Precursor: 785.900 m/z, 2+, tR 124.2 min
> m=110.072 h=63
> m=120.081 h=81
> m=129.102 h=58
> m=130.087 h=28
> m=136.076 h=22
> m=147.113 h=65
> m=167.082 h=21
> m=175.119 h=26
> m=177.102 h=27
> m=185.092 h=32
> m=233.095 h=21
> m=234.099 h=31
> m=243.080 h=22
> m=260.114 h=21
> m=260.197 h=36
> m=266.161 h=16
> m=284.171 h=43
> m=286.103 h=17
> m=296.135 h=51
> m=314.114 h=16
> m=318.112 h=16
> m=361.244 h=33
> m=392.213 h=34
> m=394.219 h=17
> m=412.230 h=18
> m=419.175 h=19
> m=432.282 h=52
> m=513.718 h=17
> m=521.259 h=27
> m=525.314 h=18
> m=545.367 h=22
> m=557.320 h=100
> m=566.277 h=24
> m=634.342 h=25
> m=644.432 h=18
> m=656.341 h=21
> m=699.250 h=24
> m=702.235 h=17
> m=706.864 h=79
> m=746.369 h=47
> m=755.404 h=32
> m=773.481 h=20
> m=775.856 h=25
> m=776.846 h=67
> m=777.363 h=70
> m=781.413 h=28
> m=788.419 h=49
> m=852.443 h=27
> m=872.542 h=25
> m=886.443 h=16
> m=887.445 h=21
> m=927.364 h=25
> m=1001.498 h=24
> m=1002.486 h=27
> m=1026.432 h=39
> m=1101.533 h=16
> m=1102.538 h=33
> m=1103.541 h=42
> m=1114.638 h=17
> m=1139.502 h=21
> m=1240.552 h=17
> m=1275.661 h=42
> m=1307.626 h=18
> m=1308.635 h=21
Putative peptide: GTHC[Carbamidomethyl]NQ[Deamidated]VEVIATLK 60%; else GTHC[Carbamidomethyl]N[Deamidated]QVEVIATLK 40%
Protein: Platelet basic protein (PPBP, P02775)
Ions assigned (best match):
* 110.072 = imm. H
* 129.102 = y1-H2O
* 130.087 = y1-NH3
* 147.113 = y1
* 260.197 = y2
* 296.135 = b3
* 361.244 = y3
* 432.282 = y4
* 513.718 = b9^2
* 545.367 = y5
* 644.432 = y6
* 699.250 = b6
* 706.864 = y12^2
* 773.481 = y7
* 872.542 = y8
* 927.364 = b8
* 1026.432 = b9
* 1275.661 = y11

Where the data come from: Biological source: Homo sapiens. The sample: material: peripheral blood mononuclear cell nuclear extract; treatment: none (nuclear proteome); extract: nuclear extract, FASP digest; method: label-free, SAX fractionation; fraction: SAX pH 8. Proteins were proteolysed with trypsin. The spectra were recorded with HCD fragmentation.